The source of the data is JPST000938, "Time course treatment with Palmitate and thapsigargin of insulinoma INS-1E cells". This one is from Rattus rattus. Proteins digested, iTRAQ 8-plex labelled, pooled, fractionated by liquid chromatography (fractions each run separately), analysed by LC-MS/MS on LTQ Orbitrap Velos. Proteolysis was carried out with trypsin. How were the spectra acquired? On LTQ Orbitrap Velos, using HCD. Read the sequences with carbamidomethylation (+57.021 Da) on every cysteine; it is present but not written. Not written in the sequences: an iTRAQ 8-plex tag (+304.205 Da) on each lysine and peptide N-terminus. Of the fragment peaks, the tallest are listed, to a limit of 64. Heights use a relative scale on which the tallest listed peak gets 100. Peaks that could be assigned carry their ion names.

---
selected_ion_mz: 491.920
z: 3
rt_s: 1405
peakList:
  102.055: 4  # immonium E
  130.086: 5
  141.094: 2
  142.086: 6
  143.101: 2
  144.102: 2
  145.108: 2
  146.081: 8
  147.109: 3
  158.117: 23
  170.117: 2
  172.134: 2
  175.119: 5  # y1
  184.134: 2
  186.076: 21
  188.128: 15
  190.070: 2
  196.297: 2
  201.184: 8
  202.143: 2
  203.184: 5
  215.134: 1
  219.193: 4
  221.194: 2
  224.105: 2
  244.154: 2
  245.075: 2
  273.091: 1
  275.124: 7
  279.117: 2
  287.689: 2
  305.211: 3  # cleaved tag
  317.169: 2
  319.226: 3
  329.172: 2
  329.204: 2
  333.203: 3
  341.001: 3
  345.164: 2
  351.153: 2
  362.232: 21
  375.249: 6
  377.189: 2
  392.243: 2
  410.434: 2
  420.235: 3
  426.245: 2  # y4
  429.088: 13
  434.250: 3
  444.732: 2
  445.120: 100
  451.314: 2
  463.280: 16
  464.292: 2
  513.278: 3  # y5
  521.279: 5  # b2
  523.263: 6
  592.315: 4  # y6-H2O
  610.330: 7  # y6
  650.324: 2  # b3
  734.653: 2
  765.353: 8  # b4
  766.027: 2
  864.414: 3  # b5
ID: TDEDVPSGPPR
Conf.: 90%
Alternative assignments: none
Elemental formula: C55[13C]7H100N17[15N]O23; Share of listed intensity explained: 12%; Bonds covered: 7 of 10; Measured neutral mass: 1472.738 Da; Order not fixed by the main ion series: T1-D2, G8-P10